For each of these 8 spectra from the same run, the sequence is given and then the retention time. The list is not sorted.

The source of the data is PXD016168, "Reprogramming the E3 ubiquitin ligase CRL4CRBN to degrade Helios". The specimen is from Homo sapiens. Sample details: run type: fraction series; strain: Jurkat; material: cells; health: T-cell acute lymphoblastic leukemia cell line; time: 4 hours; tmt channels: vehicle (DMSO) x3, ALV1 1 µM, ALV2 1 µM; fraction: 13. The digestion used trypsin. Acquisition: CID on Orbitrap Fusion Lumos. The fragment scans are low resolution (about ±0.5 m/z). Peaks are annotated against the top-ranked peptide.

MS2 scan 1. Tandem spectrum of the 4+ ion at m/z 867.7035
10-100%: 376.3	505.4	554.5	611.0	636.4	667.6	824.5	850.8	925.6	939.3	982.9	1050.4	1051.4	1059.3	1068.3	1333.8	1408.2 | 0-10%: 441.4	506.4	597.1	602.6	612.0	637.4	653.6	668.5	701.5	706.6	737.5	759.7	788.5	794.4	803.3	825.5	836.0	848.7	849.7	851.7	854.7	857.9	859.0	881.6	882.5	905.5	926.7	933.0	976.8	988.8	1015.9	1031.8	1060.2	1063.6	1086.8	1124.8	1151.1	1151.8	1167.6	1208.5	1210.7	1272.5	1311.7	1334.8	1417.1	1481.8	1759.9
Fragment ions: y1 = 376.3; y2 = 505.4; y3 = 636.4; y4 = 737.5; y5 = 824.5; y6 = 925.6; y8 = 1167.6; y18^2 = 1068.3; y19^2 = 1124.8; b6 = 881.6; b6^2 = 441.4; b8^2 = 554.5; b9^2 = 611.0; b10 = 1333.8; b10^2 = 667.6; b12^2 = 759.7; b17^2 = 1015.9; b19^2 = 1086.8; b21^2 = 1208.5; b22^2 = 1272.5; y18-H2O^2 = 1059.3; b14-H2O^2 = 850.8; y2+i = 506.4; y3+i = 637.4; y5+i = 825.5; y6+i = 926.7; b10+i = 1334.8
Candidates, best first:
#1 (+229.16)-HFPVGNPEILPSSLPSQAAENQTSTMEK(+229.16)	confident
Eluted at 156.9 min

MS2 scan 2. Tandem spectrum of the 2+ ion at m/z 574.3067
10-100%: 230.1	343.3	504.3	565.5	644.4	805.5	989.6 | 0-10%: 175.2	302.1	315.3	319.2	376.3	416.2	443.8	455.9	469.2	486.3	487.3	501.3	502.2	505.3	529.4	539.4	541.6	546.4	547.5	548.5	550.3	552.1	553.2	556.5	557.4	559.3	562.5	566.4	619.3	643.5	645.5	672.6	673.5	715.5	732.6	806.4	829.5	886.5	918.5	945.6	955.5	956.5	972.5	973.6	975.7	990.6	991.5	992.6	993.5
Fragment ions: y5 = 504.3; y6 = 619.3; y7 = 805.5; b1 = 343.3; b2 = 529.4; b3 = 644.4; b4 = 715.5; b5 = 829.5; b6 = 886.5; b7 = 973.6; y4-NH3 = 416.2; y5-NH3 = 487.3; a1 = 315.3; p-H2O^2 = 565.5; y5+i = 505.3; b3+i = 645.5; y7+i = 806.4
Candidates, best first:
#1 (+229.16)-IWDANGSR	confident
Eluted at 48.9 min

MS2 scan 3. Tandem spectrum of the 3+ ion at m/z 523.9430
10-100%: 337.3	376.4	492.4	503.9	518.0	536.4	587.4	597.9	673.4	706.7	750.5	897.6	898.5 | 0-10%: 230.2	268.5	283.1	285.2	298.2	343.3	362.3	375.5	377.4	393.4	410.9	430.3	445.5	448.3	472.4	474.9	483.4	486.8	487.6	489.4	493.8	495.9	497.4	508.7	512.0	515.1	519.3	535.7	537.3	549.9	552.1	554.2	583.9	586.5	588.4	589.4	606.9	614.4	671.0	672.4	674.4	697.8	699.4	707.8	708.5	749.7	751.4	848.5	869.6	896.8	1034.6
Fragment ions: y1 = 376.4; y2 = 536.4; y3 = 673.4; y3^2 = 337.3; y4^2 = 410.9; y5^2 = 492.4; y6^2 = 549.9; y7^2 = 614.4; b2 = 472.4; b3 = 587.4; b4 = 750.5; b5 = 897.6; b6 = 1034.6; b7^2 = 597.9; y1+i = 377.4; y2+i = 537.3; b3+i = 588.4; y3+i = 674.4; b4+i = 751.4; b5+i = 898.5
Candidates, best first:
#1 (+229.16)-IEDYFHC(+57.02)K(+229.16)	confident
Eluted at 93.3 min

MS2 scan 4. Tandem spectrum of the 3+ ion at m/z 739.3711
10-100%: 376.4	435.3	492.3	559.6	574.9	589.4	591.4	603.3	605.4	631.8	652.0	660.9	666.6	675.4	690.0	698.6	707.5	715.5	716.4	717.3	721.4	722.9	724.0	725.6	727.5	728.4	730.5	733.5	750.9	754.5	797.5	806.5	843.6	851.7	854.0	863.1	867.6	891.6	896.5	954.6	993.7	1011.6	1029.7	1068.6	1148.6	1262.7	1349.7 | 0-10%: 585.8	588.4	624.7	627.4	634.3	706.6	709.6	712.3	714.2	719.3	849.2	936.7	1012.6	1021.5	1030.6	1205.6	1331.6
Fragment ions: y3 = 435.3; y5 = 605.4; y7 = 896.5; y9 = 1148.6; y9^2 = 574.9; y11 = 1262.7; y11^2 = 631.8; y12 = 1349.7; y12^2 = 675.4; y16^2 = 936.7; y16^3 = 624.7; b3 = 591.4; b4 = 754.5; b5 = 867.6; b6 = 954.6; b8 = 1068.6; b10^2 = 660.9; b12^2 = 806.5; b14^2 = 891.6; b16^2 = 1021.5; y5-NH3 = 588.4; y12-H2O = 1331.6; y12-H2O^2 = 666.6; y13-H2O^2 = 722.9; b10-H2O^2 = 652.0; b12-H2O^2 = 797.5; y4 or b2 = 492.3; y10^2 or b9^2 = 603.3; b13-H2O^2 or y15-H2O^2 = 854.0; y15^2 or b13^2 = 863.1; y8 or b7 = 1011.6
Candidates, best first:
#1 (+229.16)-DFVYISGGHDYQIGPYR	confident
Eluted at 131.3 min

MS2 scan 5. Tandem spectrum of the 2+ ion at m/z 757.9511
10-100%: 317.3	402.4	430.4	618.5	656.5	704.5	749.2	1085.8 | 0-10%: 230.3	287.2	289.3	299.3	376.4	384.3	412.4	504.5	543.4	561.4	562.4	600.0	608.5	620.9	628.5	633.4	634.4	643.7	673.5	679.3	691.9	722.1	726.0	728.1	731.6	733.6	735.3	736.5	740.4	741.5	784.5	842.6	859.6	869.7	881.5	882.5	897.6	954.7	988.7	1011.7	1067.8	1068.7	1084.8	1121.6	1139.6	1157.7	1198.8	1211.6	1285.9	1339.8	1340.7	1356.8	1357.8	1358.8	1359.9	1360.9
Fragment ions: y1 = 376.4; y2 = 504.5; y3 = 561.4; y4 = 618.5; y5 = 731.6; y6 = 859.6; y7 = 988.7; y8 = 1085.8; y9 = 1198.8; y9^2 = 600.0; b1 = 317.3; b2 = 430.4; b4 = 656.5; b5 = 784.5; b6 = 897.6; b7 = 954.7; b8 = 1011.7; b9 = 1139.6; y6-NH3 = 842.6; b2-H2O = 412.4; b9-H2O = 1121.6; a1 = 289.3; a2 = 402.4; p-H2O^2 = 749.2; y3+i = 562.4
Candidates, best first:
#1 (+229.16)-SIPEQLGGQK(+229.16)	confident
Eluted at 66.8 min

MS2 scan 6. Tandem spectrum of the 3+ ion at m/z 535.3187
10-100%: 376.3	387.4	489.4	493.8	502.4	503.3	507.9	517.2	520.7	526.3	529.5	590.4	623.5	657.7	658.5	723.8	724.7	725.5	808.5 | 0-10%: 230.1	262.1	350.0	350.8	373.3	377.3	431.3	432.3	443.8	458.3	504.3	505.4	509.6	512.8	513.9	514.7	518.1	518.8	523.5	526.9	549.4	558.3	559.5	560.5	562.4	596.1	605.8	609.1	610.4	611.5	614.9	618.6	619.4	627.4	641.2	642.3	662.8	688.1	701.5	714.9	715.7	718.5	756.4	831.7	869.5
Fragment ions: y1 = 376.3; y2 = 489.4; y3 = 590.4; y4 = 718.5; y5 = 831.7; y8^2 = 623.5; b4^2 = 387.4; b6^2 = 507.9; b4-NH3 = 756.4; p-H2O^3 = 529.5; y1+i = 377.3
Candidates, best first:
#1 (+229.16)-EREEIQTLK(+229.16)	confident
Eluted at 43.3 min

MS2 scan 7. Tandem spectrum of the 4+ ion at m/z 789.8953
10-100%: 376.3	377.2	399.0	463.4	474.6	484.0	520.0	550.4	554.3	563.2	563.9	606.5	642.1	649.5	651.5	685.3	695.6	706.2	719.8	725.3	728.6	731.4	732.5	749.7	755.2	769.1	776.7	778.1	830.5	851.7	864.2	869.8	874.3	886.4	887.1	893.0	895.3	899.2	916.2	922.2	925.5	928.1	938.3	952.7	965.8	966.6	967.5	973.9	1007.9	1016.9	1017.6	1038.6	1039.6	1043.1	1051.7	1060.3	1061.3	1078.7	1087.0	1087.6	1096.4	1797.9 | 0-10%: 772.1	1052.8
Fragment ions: y1 = 376.3; y2 = 463.4; y3 = 550.4; y4 = 651.5; y7 = 966.6; y7^2 = 484.0; y10^2 = 606.5; y11^2 = 642.1; y12^2 = 706.2; y13^2 = 749.7; y14^2 = 778.1; y15^2 = 851.7; y16^2 = 895.3; y17^2 = 952.7; b1 = 377.2; b6 = 925.5; b7 = 1038.6; b11^2 = 728.6; b13^2 = 830.5; b14^2 = 874.3; b15^2 = 938.3; b16^2 = 973.9; b19^2 = 1096.4; y14-H2O^2 = 769.1; b17^2 or y18^2 = 1016.9; b18-H2O^2 or y19-NH3^2 = 1051.7; y7+i = 967.5; b7+i = 1039.6
Candidates, best first:
#1 (+229.16)-FPPPQELSQDSFGSQASSAPSMTSSK(+229.16)	confident
Eluted at 149.4 min

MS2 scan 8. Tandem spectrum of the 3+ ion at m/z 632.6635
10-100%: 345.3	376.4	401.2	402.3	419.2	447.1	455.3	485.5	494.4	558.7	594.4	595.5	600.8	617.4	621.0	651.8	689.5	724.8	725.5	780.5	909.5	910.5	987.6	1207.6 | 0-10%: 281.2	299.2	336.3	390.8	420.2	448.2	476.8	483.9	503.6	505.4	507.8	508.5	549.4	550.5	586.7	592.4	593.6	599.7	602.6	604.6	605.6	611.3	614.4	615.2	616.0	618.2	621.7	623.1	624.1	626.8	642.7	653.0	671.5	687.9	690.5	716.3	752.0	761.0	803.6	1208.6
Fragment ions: y1 = 376.4; y2 = 505.4; y3 = 592.4; y4 = 689.5; y4^2 = 345.3; y5 = 803.6; y7 = 987.6; y7^2 = 494.4; y8^2 = 558.7; b4 = 617.4; b5 = 780.5; b6 = 909.5; b6^2 = 455.3; b9 = 1207.6; b9^2 = 604.6; b12^2 = 761.0; y4-H2O = 671.5; y7-H2O^2 = 485.5; b9-H2O^2 = 595.5; b12-H2O^2 = 752.0; y3+i = 593.6; y4+i = 690.5; b6+i = 910.5; b9+i = 1208.6
Candidates, best first:
#1 (+229.16)-SSVNYEPSNPSEK(+229.16)	confident
Eluted at 40.1 min